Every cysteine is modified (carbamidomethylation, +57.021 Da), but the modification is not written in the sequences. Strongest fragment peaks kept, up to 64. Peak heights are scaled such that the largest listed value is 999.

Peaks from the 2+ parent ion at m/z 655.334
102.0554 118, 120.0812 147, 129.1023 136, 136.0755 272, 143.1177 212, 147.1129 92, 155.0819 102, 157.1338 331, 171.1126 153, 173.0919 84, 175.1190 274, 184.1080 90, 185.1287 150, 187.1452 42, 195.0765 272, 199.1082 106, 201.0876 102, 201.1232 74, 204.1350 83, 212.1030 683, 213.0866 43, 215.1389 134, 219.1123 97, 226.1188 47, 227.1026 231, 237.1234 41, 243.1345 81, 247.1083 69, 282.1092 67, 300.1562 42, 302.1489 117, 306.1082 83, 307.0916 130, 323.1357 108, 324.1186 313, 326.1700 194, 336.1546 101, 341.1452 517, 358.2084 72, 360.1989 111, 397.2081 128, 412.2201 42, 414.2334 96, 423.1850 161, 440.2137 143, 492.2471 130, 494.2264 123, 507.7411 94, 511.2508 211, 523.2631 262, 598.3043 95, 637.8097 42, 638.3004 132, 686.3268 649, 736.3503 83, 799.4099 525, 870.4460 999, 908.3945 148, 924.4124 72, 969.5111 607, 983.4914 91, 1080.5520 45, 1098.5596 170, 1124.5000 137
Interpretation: NPEVAIYYANR
Confidence: near certain, 99%
Other contenders: n/a
PTMs: none
Calculated mass: 1308.6463 Da
Bonds covered: 9 of 10
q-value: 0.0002
Source protein: Serine/threonine-protein phosphatase 5 (PSYICH_LOCUS11045, A0A9P0D7Q7)
Residues: 49-59
Measured neutral mass: 1308.653 Da
Order not fixed by the main ion series: A9-N10
Assignments: Imm-E 102.0554, Imm-Y 136.0755, int. VA-CO 143.1177, int. AI-CO 157.1338, int. VA 171.1126, y1 175.1190, a2 184.1080, int. AI 185.1287, b2-NH3 195.0765, int. PE-CO 199.1082, b2 212.1030, int. PE 227.1026, int. EVA 300.1562, b3-H2O 323.1357, b3-NH3 324.1186, int. PEV 326.1700, b3 341.1452, y3 360.1989, int. PEVA 397.2081, a4 412.2201, b4-NH3 423.1850, b4 440.2137, b5-NH3 494.2264, b5 511.2508, y4 523.2631, y10++ 598.3043, y5 686.3268, y6 799.4099, y7 870.4460, y8 969.5111, y9-H2O 1080.5520, y9 1098.5596

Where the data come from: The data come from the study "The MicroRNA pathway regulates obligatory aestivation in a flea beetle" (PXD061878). Source organism: Psylliodes chrysocephalus. Conditions of this sample: material: whole body, adult females (pool of 4). Peptides were generated by digestion with trypsin. Fragmentation was carried out by HCD, with Q Exactive as the instrument.